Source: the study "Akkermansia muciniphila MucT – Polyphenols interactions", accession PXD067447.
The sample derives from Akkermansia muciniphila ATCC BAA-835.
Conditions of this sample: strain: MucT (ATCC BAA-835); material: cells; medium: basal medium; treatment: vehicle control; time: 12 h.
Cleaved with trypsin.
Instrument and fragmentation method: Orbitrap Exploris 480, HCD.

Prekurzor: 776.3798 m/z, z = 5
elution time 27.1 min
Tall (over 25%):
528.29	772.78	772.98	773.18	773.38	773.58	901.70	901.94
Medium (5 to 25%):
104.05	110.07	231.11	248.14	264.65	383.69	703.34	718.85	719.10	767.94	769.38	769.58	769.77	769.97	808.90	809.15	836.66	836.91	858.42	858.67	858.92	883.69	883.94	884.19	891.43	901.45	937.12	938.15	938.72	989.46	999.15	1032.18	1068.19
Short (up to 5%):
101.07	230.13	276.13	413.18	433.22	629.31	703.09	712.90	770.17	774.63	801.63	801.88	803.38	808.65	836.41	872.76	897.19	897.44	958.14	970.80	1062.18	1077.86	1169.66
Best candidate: QFATAQHVSVHGYNGRETLTSRVYADWGSMPANAR [0.90]
Calculated mass: 3876.8503 Da; Share of listed intensity explained: 61%; Backbone bonds with an ion: 9 of 34; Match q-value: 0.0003; Protein: Uncharacterized protein (Amuc_1656, B2UM31); Taxon: Akkermansia muciniphila; Observed mass: 3876.863 Da; Stretches of unproven order: Q1-F2, A3-Q6, S9-V10, H11-L19, T20-D26, G28-M30, P31-R35
Peaks accounted for: a(1) = 101.07, M immonium = 104.05, H immonium = 110.07, a(2) = 248.14, y(5) 2+ = 264.65, b(2) = 276.13, b(7)-H2O 2+ = 383.69, b(8)-H2O 2+ = 433.22, y(5) = 528.29, b(6)-H2O = 629.31, precursor-H2O 5+ = 772.78, precursor-NH3 5+ = 772.98, precursor-NH3 5+ isotope = 773.18, precursor-NH3 5+ 2nd isotope = 773.38, precursor-NH3 5+ 3rd isotope = 773.58, y(8) = 803.38, y(16) 2+ = 891.43, y(25) 3+ = 937.12, y(9) = 989.46, y(27) 3+ = 999.15, y(28) 3+ = 1032.18, y(29) 3+ = 1077.86